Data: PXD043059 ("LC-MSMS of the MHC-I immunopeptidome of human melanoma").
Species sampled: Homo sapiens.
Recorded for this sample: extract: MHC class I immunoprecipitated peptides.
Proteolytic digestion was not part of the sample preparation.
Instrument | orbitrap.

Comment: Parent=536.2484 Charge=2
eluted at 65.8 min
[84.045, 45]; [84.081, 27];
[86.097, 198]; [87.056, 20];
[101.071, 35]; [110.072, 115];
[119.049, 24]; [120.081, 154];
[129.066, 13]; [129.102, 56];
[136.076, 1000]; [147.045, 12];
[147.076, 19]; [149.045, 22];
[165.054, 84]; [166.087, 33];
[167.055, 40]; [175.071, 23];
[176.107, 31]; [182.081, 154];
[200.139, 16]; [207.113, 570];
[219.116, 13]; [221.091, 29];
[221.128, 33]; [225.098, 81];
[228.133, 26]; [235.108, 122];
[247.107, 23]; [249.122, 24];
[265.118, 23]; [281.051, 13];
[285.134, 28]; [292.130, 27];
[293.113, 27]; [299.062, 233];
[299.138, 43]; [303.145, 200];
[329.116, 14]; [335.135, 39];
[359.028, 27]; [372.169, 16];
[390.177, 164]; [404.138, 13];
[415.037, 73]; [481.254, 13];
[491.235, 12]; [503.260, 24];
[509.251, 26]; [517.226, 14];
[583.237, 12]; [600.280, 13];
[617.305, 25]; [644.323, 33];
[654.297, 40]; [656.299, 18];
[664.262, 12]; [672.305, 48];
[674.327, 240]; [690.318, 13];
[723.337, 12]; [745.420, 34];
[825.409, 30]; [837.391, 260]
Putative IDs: {"AYYGNISHF": "99%"}
Modifications: none | Theoretical neutral mass: 1070.4821 Da | Error: +0.1 ppm | Matched intensity: 69% | Bond coverage: 7 of 8 | Observed mass: 1070.482 Da
Fragment matches: 166.087 (y1); 303.145 (y2); 390.177 (y3); 503.260 (y4); 617.305 (y5); 674.327 (y6); 837.391 (y7); 235.108 (b2); 285.134 (y2-H2O); 372.169 (y3-H2O); 600.280 (y5-NH3); 207.113 (a2); 200.139 (internal NI-CO); 221.091 (internal YG); 225.098 (internal SH); 228.133 (internal NI); 335.135 (internal YGN); 86.097 (imm. L/I); 87.056 (imm. N); 110.072 (imm. H); 120.081 (imm. F); 136.076 (imm. Y)